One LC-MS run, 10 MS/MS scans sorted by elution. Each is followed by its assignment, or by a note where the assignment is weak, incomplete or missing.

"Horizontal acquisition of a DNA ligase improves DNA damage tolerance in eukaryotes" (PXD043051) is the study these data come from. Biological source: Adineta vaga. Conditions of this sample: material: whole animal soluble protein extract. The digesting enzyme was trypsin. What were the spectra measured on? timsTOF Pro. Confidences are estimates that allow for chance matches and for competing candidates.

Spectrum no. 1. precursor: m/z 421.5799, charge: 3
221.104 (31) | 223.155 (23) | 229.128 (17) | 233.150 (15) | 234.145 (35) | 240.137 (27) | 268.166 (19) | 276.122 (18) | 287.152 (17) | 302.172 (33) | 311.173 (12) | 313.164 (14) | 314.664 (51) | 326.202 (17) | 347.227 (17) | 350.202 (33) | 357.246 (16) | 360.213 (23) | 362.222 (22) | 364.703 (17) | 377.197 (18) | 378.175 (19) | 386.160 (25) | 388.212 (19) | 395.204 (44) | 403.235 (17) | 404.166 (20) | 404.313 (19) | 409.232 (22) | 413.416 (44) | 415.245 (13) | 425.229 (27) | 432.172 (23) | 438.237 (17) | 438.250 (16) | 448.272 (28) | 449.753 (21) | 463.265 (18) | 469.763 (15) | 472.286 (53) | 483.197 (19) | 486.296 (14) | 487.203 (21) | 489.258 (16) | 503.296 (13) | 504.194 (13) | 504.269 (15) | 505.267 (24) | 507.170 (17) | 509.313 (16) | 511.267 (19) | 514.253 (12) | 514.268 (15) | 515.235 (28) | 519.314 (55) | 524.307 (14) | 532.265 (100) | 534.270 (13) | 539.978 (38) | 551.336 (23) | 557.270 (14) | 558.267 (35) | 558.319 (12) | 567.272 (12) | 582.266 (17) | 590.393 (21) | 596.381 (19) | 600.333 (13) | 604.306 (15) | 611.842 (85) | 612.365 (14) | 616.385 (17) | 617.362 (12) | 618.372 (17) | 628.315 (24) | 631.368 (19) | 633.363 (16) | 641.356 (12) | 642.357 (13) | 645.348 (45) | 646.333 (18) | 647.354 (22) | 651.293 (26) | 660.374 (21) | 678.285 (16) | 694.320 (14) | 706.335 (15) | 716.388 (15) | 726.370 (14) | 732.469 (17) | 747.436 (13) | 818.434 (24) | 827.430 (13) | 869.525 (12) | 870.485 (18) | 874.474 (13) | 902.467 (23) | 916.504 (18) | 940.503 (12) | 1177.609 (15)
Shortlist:
  KD[+14.0157]HHLVATISK | likely
  K[+14.0157]DHHLVATISK | long shot
Annotated peaks under the best match: {"234.145": "y2", "240.137": "b2-H2O", "302.172": "internal TIS", "314.664": "b5-NH3^2", "347.227": "y3", "377.197": "b3-H2O", "378.175": "b3-NH3", "388.212": "internal HHL", "395.204": "b3", "404.166": "internal D[+14.0157]HH", "448.272": "y4", "449.753": "b8-H2O^2", "503.296": "y9^2", "504.269": "a4", "514.253": "b4-H2O", "515.235": "b4-NH3", "519.314": "y5", "532.265": "b4", "618.372": "y6", "628.315": "b5-NH3", "645.348": "b5", "916.504": "b8"}

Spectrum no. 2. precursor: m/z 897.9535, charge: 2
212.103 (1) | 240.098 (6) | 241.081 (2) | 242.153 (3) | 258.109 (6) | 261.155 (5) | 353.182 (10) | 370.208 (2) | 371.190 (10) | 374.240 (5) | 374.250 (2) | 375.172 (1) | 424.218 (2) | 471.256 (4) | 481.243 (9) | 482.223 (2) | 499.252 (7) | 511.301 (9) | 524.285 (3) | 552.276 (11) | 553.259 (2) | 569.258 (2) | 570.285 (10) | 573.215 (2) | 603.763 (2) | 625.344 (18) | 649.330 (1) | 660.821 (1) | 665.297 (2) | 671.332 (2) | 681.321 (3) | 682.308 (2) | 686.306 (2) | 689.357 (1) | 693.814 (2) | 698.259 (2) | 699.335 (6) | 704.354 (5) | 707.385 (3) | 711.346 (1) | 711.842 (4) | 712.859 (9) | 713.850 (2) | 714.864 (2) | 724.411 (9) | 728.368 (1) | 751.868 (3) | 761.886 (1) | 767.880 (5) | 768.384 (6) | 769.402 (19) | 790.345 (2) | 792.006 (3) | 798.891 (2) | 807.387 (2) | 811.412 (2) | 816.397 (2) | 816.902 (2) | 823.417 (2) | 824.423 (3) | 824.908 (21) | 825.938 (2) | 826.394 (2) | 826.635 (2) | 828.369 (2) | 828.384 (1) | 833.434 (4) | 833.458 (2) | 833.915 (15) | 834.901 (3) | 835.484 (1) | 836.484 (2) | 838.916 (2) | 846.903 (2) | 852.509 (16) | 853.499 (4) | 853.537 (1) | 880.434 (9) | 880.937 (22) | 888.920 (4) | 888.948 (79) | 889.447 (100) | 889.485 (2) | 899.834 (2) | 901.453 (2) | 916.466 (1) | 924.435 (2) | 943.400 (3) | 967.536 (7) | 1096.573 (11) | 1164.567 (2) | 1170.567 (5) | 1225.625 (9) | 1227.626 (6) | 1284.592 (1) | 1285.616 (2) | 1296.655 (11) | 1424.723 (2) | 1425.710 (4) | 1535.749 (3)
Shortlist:
  EQLQAEEDKVNHINK | toss-up
  EQLQAEEDKVNHLNK | toss-up
Annotated peaks under the best match: {"240.098": "b2-H2O", "241.081": "b2-NH3", "258.109": "b2", "261.155": "y2", "353.182": "b3-H2O", "370.208": "internal QLQ", "371.190": "b3", "374.240": "y3", "471.256": "a4", "481.243": "b4-H2O", "482.223": "b4-NH3", "499.252": "b4", "511.301": "y4", "552.276": "b5-H2O", "553.259": "b5-NH3", "570.285": "b5", "625.344": "y5", "681.321": "b6-H2O", "682.308": "b6-NH3", "699.335": "b6", "704.354": "y12-NH3^2", "707.385": "y6-NH3", "711.346": "b12^2", "712.859": "y12^2", "724.411": "y6", "767.880": "b13^2", "768.384": "b13^2 13C", "769.402": "y13^2", "816.397": "b14-NH3^2", "816.902": "b14-NH3^2 13C", "824.423": "y14-H2O^2", "824.908": "b14^2", "828.369": "b7", "833.434": "y14^2", "835.484": "y7-NH3", "852.509": "y7", "888.948": "precursor-H2O^2", "889.447": "precursor-NH3^2", "943.400": "b8", "967.536": "y8", "1096.573": "y9", "1170.567": "b10", "1225.625": "y10", "1284.592": "b11", "1296.655": "y11", "1424.723": "y12"}

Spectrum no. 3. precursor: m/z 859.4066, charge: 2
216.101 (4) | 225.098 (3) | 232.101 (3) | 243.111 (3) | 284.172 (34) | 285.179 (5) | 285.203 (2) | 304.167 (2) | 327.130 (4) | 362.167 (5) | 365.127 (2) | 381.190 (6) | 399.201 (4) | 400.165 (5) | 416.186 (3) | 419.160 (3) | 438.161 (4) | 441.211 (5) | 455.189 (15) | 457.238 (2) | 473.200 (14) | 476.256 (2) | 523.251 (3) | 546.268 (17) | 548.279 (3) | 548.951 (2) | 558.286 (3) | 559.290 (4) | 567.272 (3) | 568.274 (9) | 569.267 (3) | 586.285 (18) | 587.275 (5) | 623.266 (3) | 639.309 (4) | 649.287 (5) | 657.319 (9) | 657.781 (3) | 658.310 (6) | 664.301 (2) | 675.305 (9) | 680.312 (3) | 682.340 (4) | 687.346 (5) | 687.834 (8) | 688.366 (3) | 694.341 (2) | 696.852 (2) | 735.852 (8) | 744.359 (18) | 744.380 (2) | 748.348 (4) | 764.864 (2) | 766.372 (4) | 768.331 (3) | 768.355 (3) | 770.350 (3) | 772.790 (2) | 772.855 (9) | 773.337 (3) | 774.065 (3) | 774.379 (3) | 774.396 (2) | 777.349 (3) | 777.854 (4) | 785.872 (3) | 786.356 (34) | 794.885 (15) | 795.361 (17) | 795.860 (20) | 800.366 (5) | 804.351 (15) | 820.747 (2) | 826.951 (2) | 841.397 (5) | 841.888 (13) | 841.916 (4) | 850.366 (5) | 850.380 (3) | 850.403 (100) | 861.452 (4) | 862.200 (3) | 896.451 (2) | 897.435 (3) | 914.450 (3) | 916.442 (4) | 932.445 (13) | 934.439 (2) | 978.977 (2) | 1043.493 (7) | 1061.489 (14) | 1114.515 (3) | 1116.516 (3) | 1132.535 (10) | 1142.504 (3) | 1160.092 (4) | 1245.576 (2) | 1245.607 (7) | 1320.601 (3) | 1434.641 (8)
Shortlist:
  ETNQLAEKDEFEHK | near certain
Elemental formula: C73H112N20O28
Calculated monoisotopic mass: 1716.7955 Da
Explained intensity: 57%
Annotated peaks: {"284.172": "y2", "327.130": "b3-H2O", "455.189": "b4-H2O", "457.238": "internal TNQL", "473.200": "b4", "558.286": "a5", "568.274": "b5-H2O", "586.285": "b5", "639.309": "b6-H2O", "657.319": "b6", "687.346": "y11^2", "735.852": "y12-NH3^2", "744.359": "y12^2", "768.355": "b7-H2O", "777.349": "b13-H2O^2", "777.854": "b13-H2O^2 13C", "785.872": "y13-H2O^2", "786.356": "b7", "794.885": "y13^2", "804.351": "y6", "850.403": "precursor-H2O^2", "896.451": "b8-H2O", "897.435": "b8-NH3", "914.450": "b8", "932.445": "y7", "1043.493": "y8-H2O", "1061.489": "y8", "1114.515": "y9-H2O", "1132.535": "y9", "1245.607": "y10", "1434.641": "b12"}

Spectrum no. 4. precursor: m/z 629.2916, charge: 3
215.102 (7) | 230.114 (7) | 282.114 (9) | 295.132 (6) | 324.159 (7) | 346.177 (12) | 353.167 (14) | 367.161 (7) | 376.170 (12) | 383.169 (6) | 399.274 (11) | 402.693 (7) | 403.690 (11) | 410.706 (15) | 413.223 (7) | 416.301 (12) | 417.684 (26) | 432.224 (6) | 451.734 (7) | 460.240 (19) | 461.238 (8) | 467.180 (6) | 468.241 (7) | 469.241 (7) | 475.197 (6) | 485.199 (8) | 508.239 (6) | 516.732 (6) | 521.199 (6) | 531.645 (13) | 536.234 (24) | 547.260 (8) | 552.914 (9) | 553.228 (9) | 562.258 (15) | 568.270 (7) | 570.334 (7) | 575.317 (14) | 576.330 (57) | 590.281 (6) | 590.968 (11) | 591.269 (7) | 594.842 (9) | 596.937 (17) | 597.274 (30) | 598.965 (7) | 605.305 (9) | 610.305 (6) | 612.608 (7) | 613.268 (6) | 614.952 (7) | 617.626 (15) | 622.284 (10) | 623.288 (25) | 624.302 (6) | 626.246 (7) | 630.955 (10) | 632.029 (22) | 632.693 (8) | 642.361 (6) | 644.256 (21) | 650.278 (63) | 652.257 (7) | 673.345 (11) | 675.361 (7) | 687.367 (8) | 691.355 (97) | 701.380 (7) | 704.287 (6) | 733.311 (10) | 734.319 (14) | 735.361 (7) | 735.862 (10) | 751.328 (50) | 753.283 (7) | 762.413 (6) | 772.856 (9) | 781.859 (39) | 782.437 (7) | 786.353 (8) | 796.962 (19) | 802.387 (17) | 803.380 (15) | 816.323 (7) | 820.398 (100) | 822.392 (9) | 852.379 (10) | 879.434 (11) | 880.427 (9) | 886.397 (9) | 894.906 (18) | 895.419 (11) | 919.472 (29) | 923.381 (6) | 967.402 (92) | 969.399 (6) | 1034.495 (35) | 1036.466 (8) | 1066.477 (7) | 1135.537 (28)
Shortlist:
  PPEPDNTTDVEDC[+57.0215]IKR | near certain
Elemental formula: C77H124N22O31S
Calculated monoisotopic mass: 1884.8524 Da
Explained intensity: 62%
Annotated peaks: {"215.102": "internal DV", "324.159": "b3", "346.177": "y5^2", "399.274": "y3-NH3", "410.706": "y6^2", "416.301": "y3", "460.240": "y7^2", "508.239": "a5", "536.234": "b5", "553.228": "internal PEPDN", "568.270": "y9^2", "576.330": "y4", "596.937": "y15^3", "597.274": "y15^3 13C", "622.284": "a6", "623.288": "precursor-H2O^3", "644.256": "internal PDNTTD", "650.278": "b6", "673.345": "y5-H2O", "691.355": "y5", "733.311": "b7-H2O", "751.328": "b7", "772.856": "y13-H2O^2", "781.859": "y13^2", "802.387": "y6-H2O", "803.380": "y6-NH3", "820.398": "y6", "852.379": "b8", "886.397": "y15-NH3^2", "894.906": "y15^2", "919.472": "y7", "967.402": "b9", "1034.495": "y8", "1066.477": "b10", "1135.537": "y9"}

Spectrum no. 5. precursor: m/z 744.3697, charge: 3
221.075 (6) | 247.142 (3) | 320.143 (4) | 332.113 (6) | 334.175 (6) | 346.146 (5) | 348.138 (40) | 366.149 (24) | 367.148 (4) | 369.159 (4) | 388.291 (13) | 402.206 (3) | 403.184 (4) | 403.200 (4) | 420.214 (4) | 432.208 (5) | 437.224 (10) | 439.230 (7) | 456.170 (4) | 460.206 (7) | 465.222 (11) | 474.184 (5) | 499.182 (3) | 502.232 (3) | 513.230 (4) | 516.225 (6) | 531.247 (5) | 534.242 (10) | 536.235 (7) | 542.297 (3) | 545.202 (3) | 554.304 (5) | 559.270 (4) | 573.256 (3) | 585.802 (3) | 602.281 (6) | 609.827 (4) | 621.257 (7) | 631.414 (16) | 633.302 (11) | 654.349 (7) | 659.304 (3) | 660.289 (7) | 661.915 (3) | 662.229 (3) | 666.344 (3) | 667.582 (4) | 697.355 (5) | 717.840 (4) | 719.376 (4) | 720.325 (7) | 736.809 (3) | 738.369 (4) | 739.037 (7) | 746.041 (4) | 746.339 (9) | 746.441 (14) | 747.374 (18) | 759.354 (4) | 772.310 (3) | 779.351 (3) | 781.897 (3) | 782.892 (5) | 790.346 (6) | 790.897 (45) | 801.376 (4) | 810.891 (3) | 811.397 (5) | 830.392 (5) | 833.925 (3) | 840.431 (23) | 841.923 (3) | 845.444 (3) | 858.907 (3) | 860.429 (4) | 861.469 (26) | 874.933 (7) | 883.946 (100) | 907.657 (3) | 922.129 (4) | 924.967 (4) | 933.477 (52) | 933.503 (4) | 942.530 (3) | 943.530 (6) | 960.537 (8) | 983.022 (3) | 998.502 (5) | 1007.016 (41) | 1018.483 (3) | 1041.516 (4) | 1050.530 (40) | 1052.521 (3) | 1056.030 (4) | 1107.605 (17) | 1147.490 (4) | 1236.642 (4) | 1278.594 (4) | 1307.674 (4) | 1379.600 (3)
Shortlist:
  MSFVSVSGEAEFIDDKT[-18.0106]KMK | long shot
  MSFVSVSGEAEFID[-18.0106]DKTKMK | long shot
  MSFVSVSGEAEFIDD[-18.0106]KTKMK | long shot
Annotated peaks under the best match: {"348.138": "b3-H2O", "366.149": "b3", "437.224": "a4", "465.222": "b4", "534.242": "b5-H2O", "554.304": "y9^2", "609.827": "y10-H2O^2", "633.302": "b6-H2O", "654.349": "y11^2", "738.369": "precursor-H2O^3", "747.374": "y13^2", "781.897": "y14-H2O^2", "790.897": "y14^2", "840.431": "y15^2", "874.933": "y16-H2O^2", "883.946": "y16^2", "924.967": "y17-NH3^2", "933.477": "y17^2", "942.530": "y8-H2O", "960.537": "y8", "998.502": "y18-NH3^2", "1007.016": "y18^2", "1041.516": "y19-H2O^2", "1050.530": "y19^2", "1107.605": "y9", "1236.642": "y10", "1307.674": "y11"}

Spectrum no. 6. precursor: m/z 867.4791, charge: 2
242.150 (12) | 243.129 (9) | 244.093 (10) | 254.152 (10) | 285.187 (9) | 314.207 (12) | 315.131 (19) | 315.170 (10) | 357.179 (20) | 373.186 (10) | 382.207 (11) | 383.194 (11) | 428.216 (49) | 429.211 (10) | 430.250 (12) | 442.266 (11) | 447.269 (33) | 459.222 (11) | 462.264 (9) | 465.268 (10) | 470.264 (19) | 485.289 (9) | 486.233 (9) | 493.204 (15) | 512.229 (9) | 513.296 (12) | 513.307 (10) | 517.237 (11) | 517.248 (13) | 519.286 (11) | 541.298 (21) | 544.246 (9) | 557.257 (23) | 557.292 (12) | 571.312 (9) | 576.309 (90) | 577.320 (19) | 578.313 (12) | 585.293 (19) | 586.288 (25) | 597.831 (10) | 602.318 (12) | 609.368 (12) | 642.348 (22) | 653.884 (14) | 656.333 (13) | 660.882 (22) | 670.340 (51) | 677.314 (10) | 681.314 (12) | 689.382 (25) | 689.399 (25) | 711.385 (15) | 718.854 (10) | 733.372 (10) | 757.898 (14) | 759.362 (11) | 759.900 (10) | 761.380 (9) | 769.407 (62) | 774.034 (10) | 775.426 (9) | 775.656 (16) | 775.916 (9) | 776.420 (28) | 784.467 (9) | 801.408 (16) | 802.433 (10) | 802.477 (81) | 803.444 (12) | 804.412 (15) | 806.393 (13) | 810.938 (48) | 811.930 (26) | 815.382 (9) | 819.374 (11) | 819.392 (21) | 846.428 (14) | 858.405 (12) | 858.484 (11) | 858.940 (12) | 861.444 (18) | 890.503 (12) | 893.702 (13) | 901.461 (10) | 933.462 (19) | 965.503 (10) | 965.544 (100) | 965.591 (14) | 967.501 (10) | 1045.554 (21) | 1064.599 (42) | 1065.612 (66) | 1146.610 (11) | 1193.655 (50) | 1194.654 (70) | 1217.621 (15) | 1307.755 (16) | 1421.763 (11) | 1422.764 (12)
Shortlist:
  IAGADIEVYLLEK[+57.0215]SR | likely
Annotated peaks: {"242.150": "b3", "244.093": "internal GAD", "315.131": "internal AGAD", "357.179": "internal GADI", "428.216": "b5", "447.269": "y3", "513.307": "a6", "519.286": "internal YLLE", "541.298": "b6", "576.309": "y4", "642.348": "a7", "653.884": "y10^2", "670.340": "b7", "689.399": "y5", "711.385": "y11^2", "769.407": "b8", "775.426": "y13^2", "784.467": "y6-H2O", "802.433": "y14-NH3^2", "802.477": "y6", "810.938": "y14^2", "858.484": "precursor-H2O^2", "965.544": "y7", "1045.554": "b10", "1064.599": "y8", "1193.655": "y9", "1194.654": "y9 13C", "1421.763": "y11", "1422.764": "y11 13C"}

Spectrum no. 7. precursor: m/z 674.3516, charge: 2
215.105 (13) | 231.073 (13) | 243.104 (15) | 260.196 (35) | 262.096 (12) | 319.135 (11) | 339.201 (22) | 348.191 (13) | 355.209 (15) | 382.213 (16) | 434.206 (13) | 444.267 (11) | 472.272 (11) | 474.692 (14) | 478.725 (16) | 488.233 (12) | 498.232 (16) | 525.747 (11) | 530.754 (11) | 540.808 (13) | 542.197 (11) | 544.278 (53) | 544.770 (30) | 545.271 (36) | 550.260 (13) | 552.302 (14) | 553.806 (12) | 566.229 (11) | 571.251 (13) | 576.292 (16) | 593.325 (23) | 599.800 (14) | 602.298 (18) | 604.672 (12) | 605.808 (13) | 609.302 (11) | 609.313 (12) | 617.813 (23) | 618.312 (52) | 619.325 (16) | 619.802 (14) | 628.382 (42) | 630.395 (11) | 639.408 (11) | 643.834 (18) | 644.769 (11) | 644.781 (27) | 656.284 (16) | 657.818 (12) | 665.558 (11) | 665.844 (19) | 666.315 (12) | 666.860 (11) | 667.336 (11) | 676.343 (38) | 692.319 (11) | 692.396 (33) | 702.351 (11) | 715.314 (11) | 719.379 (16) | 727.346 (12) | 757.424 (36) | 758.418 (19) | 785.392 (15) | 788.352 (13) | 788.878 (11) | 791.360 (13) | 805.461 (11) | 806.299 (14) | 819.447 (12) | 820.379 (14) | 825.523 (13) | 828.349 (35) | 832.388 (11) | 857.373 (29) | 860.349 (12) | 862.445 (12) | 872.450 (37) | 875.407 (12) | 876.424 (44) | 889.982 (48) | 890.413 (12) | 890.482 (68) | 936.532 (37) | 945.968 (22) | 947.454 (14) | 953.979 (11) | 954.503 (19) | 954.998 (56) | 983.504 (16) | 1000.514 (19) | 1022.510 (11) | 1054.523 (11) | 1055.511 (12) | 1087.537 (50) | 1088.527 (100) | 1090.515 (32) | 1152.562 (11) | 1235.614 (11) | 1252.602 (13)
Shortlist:
  LFSQDERPDIK | near certain
Elemental formula: C59H94N16O20
Calculated monoisotopic mass: 1346.6830 Da
Explained intensity: 21%
Annotated peaks: {"260.196": "y2", "348.191": "b3", "472.272": "y4", "478.725": "b8-NH3^2", "498.232": "internal DERP", "544.278": "y9^2", "609.302": "y10-NH3^2", "617.813": "y10^2", "628.382": "y5", "665.844": "precursor-NH3^2", "757.424": "y6", "872.450": "y7", "876.424": "b7", "1000.514": "y8", "1087.537": "y9"}

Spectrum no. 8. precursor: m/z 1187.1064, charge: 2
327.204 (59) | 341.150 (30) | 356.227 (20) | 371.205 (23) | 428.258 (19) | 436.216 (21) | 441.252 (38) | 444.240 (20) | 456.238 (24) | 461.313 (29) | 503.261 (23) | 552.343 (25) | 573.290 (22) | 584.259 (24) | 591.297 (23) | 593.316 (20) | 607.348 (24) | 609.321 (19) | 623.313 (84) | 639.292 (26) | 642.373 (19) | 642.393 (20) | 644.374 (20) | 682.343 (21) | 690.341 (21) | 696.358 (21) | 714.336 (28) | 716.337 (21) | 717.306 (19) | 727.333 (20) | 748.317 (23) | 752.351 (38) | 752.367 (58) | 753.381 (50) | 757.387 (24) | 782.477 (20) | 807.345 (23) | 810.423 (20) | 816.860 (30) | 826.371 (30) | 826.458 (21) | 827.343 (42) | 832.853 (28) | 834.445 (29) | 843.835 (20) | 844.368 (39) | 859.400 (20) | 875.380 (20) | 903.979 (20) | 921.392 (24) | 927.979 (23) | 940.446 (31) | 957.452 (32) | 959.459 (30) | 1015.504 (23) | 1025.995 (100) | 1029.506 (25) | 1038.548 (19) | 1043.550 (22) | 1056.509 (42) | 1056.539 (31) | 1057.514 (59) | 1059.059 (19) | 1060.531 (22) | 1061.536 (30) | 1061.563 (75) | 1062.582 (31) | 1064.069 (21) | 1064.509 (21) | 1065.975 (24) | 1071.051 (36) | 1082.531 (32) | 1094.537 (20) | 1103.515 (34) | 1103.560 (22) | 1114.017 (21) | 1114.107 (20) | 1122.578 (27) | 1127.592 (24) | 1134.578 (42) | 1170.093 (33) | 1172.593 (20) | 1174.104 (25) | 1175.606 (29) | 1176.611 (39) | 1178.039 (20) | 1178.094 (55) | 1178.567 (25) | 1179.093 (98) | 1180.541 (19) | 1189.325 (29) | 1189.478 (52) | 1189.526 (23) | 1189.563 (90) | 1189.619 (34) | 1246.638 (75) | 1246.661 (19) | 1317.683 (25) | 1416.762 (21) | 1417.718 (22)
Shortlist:
  Q[+0.9840]QTLEDQIVAANPVLEAYGNAK | very likely
Elemental formula: C103H165N27O37
Calculated monoisotopic mass: 2372.1860 Da
Explained intensity: 25%
Annotated peaks: {"341.150": "b3-H2O", "371.205": "y4-H2O", "584.259": "b5-NH3", "623.313": "y6", "752.351": "y7", "826.371": "b7-H2O", "827.343": "b7-NH3", "844.368": "b7", "957.452": "b8", "1043.550": "y10-H2O", "1056.509": "b9", "1061.563": "y10", "1122.578": "y21^2", "1175.606": "y11", "1176.611": "y11 13C", "1178.094": "precursor-H2O^2", "1178.567": "precursor-NH3^2", "1246.638": "y12", "1317.683": "y13", "1416.762": "y14"}

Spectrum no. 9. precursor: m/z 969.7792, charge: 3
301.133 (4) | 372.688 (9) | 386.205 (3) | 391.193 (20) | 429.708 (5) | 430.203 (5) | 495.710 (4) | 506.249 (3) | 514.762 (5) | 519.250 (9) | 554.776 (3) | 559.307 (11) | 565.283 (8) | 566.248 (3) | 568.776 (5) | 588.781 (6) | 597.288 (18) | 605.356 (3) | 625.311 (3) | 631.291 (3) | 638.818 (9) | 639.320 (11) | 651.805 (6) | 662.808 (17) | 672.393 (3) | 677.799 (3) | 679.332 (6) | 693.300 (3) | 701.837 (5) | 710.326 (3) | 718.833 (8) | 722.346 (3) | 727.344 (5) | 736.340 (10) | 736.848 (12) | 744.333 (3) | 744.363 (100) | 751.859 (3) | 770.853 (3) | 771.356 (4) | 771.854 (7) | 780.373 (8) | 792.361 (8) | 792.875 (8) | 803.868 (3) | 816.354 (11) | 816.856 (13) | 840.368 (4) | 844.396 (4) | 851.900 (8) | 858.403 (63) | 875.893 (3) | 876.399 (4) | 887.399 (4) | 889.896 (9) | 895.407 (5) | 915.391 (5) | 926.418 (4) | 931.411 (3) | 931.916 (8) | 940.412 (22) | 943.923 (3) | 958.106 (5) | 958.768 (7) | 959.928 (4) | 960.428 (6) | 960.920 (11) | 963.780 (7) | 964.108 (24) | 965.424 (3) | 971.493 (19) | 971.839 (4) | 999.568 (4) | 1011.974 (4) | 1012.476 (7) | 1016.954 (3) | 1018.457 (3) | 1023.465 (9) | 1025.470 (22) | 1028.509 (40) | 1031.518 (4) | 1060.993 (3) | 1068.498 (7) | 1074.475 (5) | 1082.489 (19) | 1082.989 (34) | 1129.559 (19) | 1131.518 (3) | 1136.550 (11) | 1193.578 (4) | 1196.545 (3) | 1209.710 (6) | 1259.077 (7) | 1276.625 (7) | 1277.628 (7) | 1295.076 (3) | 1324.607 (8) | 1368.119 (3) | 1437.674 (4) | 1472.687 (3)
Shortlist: unidentified

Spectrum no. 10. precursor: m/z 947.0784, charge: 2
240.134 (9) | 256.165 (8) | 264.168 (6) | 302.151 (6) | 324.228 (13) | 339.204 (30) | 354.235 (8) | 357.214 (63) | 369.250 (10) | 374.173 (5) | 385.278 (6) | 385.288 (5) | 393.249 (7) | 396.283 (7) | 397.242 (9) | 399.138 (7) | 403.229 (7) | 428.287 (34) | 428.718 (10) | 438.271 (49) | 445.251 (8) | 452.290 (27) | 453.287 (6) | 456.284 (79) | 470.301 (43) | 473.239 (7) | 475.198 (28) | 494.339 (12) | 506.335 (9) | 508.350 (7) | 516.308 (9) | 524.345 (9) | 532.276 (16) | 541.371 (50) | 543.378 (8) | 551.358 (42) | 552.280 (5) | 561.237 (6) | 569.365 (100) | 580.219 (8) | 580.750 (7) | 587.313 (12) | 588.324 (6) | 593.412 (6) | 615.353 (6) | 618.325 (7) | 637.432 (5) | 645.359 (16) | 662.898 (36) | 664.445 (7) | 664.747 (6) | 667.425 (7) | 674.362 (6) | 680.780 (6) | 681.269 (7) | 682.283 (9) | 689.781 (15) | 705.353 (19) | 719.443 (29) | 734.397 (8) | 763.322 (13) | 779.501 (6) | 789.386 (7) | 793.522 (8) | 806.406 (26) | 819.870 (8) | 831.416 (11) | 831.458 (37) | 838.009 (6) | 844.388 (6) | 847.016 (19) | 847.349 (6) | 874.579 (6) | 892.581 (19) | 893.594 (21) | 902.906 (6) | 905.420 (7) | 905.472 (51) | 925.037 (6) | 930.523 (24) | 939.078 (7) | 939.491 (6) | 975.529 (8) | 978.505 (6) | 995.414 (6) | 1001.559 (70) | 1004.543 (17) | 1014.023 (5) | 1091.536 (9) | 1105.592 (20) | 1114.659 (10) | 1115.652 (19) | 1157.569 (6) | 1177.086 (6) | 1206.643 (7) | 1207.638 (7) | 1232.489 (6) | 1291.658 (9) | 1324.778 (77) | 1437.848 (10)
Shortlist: unknown